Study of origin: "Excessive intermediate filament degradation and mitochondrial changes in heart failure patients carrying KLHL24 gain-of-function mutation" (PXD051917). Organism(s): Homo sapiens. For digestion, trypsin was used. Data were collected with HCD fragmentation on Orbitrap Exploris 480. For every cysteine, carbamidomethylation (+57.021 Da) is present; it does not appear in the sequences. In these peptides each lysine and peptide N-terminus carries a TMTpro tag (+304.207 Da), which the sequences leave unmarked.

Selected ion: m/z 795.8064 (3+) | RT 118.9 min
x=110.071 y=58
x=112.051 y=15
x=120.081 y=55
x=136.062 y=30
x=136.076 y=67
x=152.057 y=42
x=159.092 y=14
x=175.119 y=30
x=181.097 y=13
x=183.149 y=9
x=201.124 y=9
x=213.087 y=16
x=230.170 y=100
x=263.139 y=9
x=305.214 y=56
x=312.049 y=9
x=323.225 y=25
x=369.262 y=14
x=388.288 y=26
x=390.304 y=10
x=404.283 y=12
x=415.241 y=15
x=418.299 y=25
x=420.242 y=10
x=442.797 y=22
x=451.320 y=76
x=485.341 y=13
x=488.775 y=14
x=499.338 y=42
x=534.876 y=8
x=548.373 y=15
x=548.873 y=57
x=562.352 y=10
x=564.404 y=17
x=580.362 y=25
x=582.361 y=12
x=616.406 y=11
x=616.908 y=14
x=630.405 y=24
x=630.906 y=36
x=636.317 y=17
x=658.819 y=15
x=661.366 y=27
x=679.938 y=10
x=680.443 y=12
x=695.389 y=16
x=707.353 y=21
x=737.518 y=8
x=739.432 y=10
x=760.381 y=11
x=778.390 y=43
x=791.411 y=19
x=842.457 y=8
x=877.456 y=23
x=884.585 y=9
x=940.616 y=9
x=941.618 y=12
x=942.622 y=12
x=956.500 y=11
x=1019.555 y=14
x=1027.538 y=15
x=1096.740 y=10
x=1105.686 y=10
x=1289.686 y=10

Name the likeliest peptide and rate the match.
KFLVYVANFDEK
Match confidence: near certain

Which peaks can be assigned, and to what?
mz,ion
120.081,imm(F)
136.076,imm(Y)
305.214,intact tag
369.262,b1++
442.797,b2++
451.320,y1
499.338,b3++
548.873,b4++
562.352,y2-H2O
580.362,y2
630.405,b5++
630.906,b5++ 13C
679.938,b6++
680.443,b6++ 13C
695.389,y3
737.518,b1
842.457,y4
884.585,b2
956.500,y5
1027.538,y6
1096.740,b4

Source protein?
Rab GDP dissociation inhibitor beta (GDI2, P50395), residues 142 to 153.